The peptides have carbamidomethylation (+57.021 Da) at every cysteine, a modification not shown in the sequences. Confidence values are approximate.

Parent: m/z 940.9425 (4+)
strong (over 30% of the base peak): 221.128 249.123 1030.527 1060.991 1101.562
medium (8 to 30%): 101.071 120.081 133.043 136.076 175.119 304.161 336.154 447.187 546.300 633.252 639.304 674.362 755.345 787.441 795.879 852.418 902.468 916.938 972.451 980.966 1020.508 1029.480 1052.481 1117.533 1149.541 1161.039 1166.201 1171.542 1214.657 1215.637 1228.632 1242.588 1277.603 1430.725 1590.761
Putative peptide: TFSEINKAEEQYSLCQELCSELAQ[+0.9840]DLQKERL
Certainty: tentative, 50%
Close rivals: TFSEINKAEEQYSLCQELCSELAQDLQ[+0.9840]KERL (tentative, 40%)
Organism: Homo sapiens
Peak annotations for the leading candidate: 1030.527 [y8] | 1101.562 [y9] | 1214.657 [y10] | 1430.725 [y12] | 1590.761 [y13] | 795.879 [y13++] | 852.418 [y14++] | 916.938 [y15++] | 980.966 [y16++] | 1060.991 [y17++] | 1117.533 [y18++] | 1161.039 [y19++] | 1242.588 [y20++] | 1171.542 [y29+++] | 249.123 [b2] | 336.154 [b3] | 1020.508 [b9] | 1149.541 [b10] | 1277.603 [b11] | 639.304 [b11++] | 972.451 [y16-NH3++] | 1052.481 [y17-NH3++] | 447.187 [b4-H2O] | 755.345 [b13-H2O++] | 221.128 [a2] | 101.071 [imm(Q)] | 120.081 [imm(F)] | 133.043 [imm(C(cam))] | 136.076 [imm(Y)]

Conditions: This one is from Homo sapiens. Fragmentation method: HCD.